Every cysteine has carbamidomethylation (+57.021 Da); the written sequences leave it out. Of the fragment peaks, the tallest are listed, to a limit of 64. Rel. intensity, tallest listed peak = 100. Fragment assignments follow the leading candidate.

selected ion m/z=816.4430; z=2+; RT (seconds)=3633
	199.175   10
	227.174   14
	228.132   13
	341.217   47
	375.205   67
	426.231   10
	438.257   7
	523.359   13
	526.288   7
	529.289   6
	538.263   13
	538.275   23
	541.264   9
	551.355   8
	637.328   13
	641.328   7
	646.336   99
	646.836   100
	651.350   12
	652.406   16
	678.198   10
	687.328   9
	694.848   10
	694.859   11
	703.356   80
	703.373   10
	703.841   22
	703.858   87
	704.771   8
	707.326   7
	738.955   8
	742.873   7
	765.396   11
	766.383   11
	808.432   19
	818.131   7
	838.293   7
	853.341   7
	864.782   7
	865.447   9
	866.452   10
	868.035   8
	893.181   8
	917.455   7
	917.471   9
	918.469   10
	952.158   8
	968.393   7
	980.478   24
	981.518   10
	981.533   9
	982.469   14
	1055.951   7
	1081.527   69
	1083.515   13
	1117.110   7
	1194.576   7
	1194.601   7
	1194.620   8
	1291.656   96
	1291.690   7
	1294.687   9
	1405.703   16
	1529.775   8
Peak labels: 375.21 = y3, 538.26 = y4, 651.35 = y5, 766.38 = y6, 865.45 = y7, 980.48 = y8, 1081.53 = y9, 541.26 = y9²⁺, 1194.60 = y10, 1291.66 = y11, 646.34 = y11²⁺, 1405.70 = y12, 703.36 = y12²⁺, 227.17 = b2, 341.22 = b3, 551.36 = b5, 652.41 = b6, 981.53 = b9, 637.33 = y11-H2O²⁺, 694.85 = y12-NH3²⁺, 523.36 = a5, 228.13 = internal-LN, 426.23 = internal-NPLT, 526.29 = internal-PLTDV, 646.84 = y11²⁺ isotope, 703.86 = y12²⁺ isotope, 866.45 = y7 isotope
Match: LLNPLTDVDLYPMK [99%]
Modifications: none; Formula: C75H122N16O22S; Explained intensity: 71%; Backbone bonds with an ion: 10 of 13; Protein's organism: Candidatus Lokiarchaeum; Neutral mass: 1630.871 Da

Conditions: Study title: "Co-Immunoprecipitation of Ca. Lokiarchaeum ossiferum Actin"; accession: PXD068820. The sample is from Candidatus Lokiarchaeum ossiferum. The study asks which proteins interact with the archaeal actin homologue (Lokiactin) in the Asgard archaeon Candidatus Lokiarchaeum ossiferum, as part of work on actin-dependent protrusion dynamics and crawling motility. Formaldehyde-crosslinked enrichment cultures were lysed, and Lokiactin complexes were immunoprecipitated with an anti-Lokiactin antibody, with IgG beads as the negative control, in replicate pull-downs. Conditions of this sample: material: formaldehyde-crosslinked cell lysate; treatment: IgG beads (control); extract: immunoprecipitation, on-bead digest. Proteins were proteolysed with trypsin. Instrument used: timsTOF HT.